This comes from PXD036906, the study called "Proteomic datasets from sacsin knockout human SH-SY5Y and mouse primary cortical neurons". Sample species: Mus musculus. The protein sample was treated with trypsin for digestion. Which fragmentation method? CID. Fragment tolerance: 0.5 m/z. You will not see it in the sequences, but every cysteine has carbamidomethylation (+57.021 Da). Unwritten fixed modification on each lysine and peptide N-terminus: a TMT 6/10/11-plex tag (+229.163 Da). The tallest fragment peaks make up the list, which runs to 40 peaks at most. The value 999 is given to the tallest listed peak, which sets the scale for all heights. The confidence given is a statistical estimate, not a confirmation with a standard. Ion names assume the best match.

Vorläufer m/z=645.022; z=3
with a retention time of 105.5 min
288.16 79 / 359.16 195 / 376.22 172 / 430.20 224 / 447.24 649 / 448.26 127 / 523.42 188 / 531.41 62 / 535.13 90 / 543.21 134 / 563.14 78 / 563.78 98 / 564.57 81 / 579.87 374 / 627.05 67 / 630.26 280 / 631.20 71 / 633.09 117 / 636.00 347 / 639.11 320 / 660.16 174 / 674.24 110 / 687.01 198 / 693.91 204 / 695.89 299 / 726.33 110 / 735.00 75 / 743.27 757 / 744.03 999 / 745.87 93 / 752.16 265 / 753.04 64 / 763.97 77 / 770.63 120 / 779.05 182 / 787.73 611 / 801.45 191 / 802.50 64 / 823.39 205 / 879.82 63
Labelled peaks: 288.16 -> y2 +LR | 359.16 -> y3 +A | 430.20 -> y4 +A | 543.21 -> y5 +L | 674.24 -> y6 +M | 801.45 -> b5 | 630.26 -> b9^2 | 695.89 -> b10^2 +M | 787.73 -> b12^2 +LA | 823.39 -> b13^2 +A | 879.82 -> b14^2 +L | 687.01 -> b10-18^2 | 743.27 -> b11-18^2 | 779.05 -> b12-18^2 | 639.11 -> precursor-18^3 | 802.50 -> b5 iso1
Call: LLDTEETDLMLAALR (confidence 0.99)
Molecular formula: C81[13C]4H146N19[15N]O28S
Share of listed intensity explained: 45%
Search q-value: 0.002